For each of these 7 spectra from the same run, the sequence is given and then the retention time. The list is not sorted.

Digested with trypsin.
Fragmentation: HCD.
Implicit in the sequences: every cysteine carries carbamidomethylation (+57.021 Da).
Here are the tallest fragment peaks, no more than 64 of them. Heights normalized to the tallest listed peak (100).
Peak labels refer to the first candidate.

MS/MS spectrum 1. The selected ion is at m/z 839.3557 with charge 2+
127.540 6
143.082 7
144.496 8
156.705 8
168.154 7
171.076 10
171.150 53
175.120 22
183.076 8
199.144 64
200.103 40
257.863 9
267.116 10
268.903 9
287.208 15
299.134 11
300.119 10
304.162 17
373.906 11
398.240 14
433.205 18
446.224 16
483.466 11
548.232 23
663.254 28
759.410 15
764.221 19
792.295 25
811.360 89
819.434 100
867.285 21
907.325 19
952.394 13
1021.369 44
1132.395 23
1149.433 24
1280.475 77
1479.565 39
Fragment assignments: {"y1 +R": 175.120, "y2 +E": 304.162, "y3 +E": 433.205, "y4 +D": 548.232, "y5 +D": 663.254, "y6 +E": 792.295, "y7 +D": 907.325, "y8 +N": 1021.369, "y9 +Q": 1149.433, "y10 +M": 1280.475, "y12 +AQ": 1479.565, "b2 +VV": 199.144, "b4 +AQ": 398.240, "y9-NH3": 1132.395, "a2": 171.150, "internal-AQ": 200.103}
Assignment: VVAQMQNDEDDEER
Probability: 0.99
Elution time: 17.3 minutes

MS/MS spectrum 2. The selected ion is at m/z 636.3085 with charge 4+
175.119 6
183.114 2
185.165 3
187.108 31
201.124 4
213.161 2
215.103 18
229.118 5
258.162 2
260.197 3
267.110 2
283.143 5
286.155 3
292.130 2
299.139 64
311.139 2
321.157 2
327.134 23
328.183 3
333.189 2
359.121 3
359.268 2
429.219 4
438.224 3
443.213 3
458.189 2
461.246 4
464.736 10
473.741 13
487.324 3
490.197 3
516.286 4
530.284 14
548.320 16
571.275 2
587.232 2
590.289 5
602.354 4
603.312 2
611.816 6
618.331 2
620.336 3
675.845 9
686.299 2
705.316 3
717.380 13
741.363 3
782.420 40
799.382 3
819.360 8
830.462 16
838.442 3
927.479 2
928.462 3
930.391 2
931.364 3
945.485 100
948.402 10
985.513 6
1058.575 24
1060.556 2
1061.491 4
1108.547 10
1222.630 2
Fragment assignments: {"y1 +R": 175.119, "y3 +GT": 333.189, "y4 +Q": 461.246, "y5 +E": 590.289, "y6 +D": 705.316, "y7 +N": 819.360, "y8 +E": 948.402, "y9 +L": 1061.491, "b2 +HE": 267.110, "b8²⁺": 438.224, "b9²⁺ +A": 473.741, "b10²⁺ +L": 530.284, "b11 +Y": 1222.630, "b11²⁺": 611.816, "b12²⁺ +Q": 675.845, "b13²⁺ +M": 741.363, "y8-H2O": 930.391, "b8-H2O²⁺": 429.219, "b9-H2O": 928.462, "b9-H2O²⁺": 464.736, "internal-END": 359.121}
Assignment: HEVTAHVTALYQMLENDEQGTR
Probability: 0.99
Likely also present: DVLDLDDQVLK, 2+, precursor 636.84. Ions: b2 215.103, y2 260.197, y3 359.268, b4 443.213, y4 487.324, y5 602.354, y6 717.380, y7 830.462, y8 945.485, y9 1058.575
Elution time: 55.6 minutes

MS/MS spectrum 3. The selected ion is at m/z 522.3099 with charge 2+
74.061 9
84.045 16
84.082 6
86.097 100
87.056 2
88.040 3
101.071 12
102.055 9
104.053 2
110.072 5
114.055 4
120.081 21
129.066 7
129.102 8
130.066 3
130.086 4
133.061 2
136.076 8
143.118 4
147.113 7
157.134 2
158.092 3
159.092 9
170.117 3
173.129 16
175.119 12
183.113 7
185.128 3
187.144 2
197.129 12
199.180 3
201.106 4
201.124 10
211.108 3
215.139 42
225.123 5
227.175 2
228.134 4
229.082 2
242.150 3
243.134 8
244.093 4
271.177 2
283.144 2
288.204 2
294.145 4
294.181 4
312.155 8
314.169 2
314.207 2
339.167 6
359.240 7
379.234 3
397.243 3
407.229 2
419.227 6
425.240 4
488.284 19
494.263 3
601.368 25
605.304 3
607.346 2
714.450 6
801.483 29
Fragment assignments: {"y1 +R": 175.119, "y2 +I": 288.204, "y3 +A": 359.240, "y4 +E": 488.284, "y5 +L": 601.368, "y6 +L": 714.450, "y7 +S": 801.483, "b2 +EI": 243.134, "y1-NH3": 158.092, "y2-NH3": 271.177, "b2-H2O": 225.123, "b3-H2O": 312.155, "b4-H2O": 425.240, "a1": 102.055, "a2": 215.139, "internal-AI-CO": 157.134, "internal-IS-CO": 173.129, "internal-IS-H2O": 183.113, "internal-AI": 185.128, "internal-LL-CO": 199.180, "internal-IS": 201.124, "internal-LL": 227.175, "internal-LEA": 314.169, "internal-ISL": 314.207, "E-H2O immonium": 84.045, "L/I immonium": 86.097}
Assignment: EISLLEAIR
Probability: 0.99
Elution time: 58.1 minutes

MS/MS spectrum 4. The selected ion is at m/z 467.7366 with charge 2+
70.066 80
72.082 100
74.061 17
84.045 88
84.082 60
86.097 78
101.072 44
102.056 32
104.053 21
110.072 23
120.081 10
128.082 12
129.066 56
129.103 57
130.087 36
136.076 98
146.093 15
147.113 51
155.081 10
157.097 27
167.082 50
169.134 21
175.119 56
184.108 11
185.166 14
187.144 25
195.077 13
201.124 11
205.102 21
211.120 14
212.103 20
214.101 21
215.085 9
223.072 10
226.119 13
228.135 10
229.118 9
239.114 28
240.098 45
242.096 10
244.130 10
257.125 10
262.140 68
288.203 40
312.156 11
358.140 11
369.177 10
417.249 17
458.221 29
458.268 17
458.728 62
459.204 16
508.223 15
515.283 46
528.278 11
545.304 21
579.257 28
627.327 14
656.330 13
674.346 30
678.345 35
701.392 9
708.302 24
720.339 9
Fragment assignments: {"y1 +K": 147.113, "y2 +D": 262.140, "y5 +GPV": 515.283, "y6 +Y": 678.345, "b2 +QQ": 257.125, "y1-H2O": 129.103, "y1-NH3": 130.087, "y2-H2O": 244.130, "b2-H2O": 239.114, "b2-NH3": 240.098, "b4-H2O": 459.204, "a1": 101.072, "precursor-H2O²⁺": 458.728, "internal-PVD": 312.156, "internal-GPVD": 369.177, "P immonium": 70.066, "V immonium": 72.082, "Q-NH3 immonium": 84.045, "K-NH3 immonium": 84.082, "Y immonium": 136.076}
Assignment: QQYGPVDK
Probability: 0.99
Elution time: 13.7 minutes

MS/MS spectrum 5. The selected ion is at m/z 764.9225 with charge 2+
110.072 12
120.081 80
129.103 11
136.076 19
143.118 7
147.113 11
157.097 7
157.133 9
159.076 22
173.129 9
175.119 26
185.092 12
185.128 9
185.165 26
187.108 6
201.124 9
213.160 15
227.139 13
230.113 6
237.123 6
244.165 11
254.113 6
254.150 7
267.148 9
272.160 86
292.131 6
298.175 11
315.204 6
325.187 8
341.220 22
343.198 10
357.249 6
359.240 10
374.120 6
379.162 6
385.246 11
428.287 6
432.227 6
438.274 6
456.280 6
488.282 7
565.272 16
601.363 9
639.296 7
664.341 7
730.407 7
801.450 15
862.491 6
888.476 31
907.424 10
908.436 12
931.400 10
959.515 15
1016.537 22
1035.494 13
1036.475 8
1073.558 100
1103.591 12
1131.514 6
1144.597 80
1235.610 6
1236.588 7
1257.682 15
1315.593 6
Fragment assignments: {"y1 +R": 175.119, "y3 +LA": 359.240, "y4 +E": 488.282, "y5 +I": 601.363, "y6 +E": 730.407, "y7 +A": 801.450, "y8 +S": 888.476, "y9 +A": 959.515, "y10 +G": 1016.537, "y11 +G": 1073.558, "y12 +A": 1144.597, "y13 +L": 1257.682, "b2 +TG": 159.076, "b3 +L": 272.160, "b4 +L": 385.246, "b5 +A": 456.280, "b3-H2O": 254.150, "b5-H2O": 438.274, "a3": 244.165, "a4": 357.249, "a5": 428.287, "internal-LA-CO": 157.133, "internal-LA": 185.128, "internal-ASA": 230.113}
Assignment: TGLLAGGASAEIELAR
Probability: 0.99
Likely also present: SGFSLQDQVGFADR, 2+, precursor 763.87. Ions: b3 292.131, b4 379.162, y5 565.272, y6 664.341, y8 907.424
Elution time: 51.6 minutes

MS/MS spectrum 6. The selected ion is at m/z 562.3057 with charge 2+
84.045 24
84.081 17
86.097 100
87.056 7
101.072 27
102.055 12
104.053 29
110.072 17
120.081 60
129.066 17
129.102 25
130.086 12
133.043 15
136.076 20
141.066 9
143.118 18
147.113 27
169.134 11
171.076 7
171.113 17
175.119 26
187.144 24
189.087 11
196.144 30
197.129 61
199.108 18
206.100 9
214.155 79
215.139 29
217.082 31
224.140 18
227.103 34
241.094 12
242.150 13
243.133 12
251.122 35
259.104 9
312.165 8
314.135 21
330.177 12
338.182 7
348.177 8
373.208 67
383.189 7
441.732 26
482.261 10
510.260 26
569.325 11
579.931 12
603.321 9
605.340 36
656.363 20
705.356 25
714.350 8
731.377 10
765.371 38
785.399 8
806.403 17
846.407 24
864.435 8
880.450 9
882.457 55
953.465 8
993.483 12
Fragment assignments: {"y1 +K": 147.113, "y3 +PE": 373.208, "y5 +PV": 569.325, "y6 +S": 656.363, "y7 +E": 785.399, "y8 +P": 882.457, "y8²⁺": 441.732, "b2 +QL": 242.150, "y1-H2O": 129.102, "y1-NH3": 130.086, "b2-H2O": 224.140, "a1": 101.072, "a2": 214.155, "internal-PES": 314.135, "internal-PESPV": 510.260, "E-H2O immonium": 84.045, "K-NH3 immonium": 84.081, "L/I immonium": 86.097, "E immonium": 102.055}
Assignment: QLPESPVPEK
Probability: 0.99
Elution time: 25.6 minutes

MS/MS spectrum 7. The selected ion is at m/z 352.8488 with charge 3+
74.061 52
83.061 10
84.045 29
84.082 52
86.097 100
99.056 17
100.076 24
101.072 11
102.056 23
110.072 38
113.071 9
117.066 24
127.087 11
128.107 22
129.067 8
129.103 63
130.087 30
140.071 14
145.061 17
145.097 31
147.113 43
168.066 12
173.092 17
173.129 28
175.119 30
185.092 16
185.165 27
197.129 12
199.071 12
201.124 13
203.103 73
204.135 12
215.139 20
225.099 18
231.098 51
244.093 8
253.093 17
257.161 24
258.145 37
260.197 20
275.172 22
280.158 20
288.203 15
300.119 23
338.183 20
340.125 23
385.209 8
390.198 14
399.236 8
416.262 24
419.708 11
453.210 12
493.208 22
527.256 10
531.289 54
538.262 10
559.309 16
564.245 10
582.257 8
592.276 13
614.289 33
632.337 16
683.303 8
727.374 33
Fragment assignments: {"y1 +K": 147.113, "y1²⁺": 74.061, "y2 +Q": 275.172, "y3 +D": 390.198, "y4 +H": 527.256, "y5 +S": 614.289, "y6 +L": 727.374, "b2 +VT": 201.124, "y1-H2O": 129.103, "y1-NH3": 130.087, "y2-H2O": 257.161, "y2-NH3": 258.145, "y7-H2O²⁺": 419.708, "a2": 173.129, "internal-LSH": 338.183, "internal-SHD": 340.125, "internal-LSHD": 453.210, "E-H2O immonium": 84.045, "K-NH3 immonium": 84.082, "L/I immonium": 86.097, "Q immonium": 101.072, "E immonium": 102.056, "H immonium": 110.072}
Assignment: VTELSHDQK
Probability: 0.99
Elution time: 7.7 minutes